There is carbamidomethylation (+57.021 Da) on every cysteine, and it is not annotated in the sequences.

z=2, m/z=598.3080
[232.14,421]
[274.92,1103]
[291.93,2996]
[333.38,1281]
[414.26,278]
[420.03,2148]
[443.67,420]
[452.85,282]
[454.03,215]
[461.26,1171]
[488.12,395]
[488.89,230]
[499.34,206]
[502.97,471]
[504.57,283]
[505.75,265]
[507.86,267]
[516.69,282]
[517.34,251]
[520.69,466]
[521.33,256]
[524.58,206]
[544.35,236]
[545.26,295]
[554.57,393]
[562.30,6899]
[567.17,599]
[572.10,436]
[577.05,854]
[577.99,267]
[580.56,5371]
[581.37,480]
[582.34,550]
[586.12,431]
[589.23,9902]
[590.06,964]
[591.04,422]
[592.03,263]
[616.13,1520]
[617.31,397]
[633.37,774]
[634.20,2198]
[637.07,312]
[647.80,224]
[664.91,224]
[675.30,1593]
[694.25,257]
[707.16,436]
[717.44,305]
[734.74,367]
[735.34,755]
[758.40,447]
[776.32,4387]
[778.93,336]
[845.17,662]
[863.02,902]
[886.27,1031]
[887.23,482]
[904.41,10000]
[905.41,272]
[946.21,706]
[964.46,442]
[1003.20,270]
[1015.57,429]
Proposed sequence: YQQTLTQTGR
Assignment confidence: 99%
Theoretical neutral mass: 1194.5993 Da
Bond coverage: 7 of 9
Fragment matches:
| m/z | ion |
|---|---|
| 232.14 | y2 |
| 274.92 | b2-NH3 |
| 291.93 | b2 |
| 333.38 | y3 |
| 420.03 | b3 |
| 461.26 | y4 |
| 521.33 | b4 |
| 545.26 | y5-NH3 |
| 562.30 | y5 |
| 589.23 | prec-H2O(2+) |
| 616.13 | b5-H2O |
| 634.20 | b5 |
| 675.30 | y6 |
| 717.44 | b6-H2O |
| 735.34 | b6 |
| 758.40 | y7-H2O |
| 776.32 | y7 |
| 886.27 | y8-H2O |
| 887.23 | y8-H2O+i |
| 904.41 | y8 |
| 905.41 | y8+i |
| 964.46 | b8 |

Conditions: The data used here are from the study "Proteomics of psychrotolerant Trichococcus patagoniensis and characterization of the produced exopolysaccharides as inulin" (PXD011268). Species: Trichococcus patagoniensis. Digestion protease: trypsin. Fragmentation: CID; instrument: LTQ Orbitrap. The fragment scans are low resolution (about ±0.5 m/z).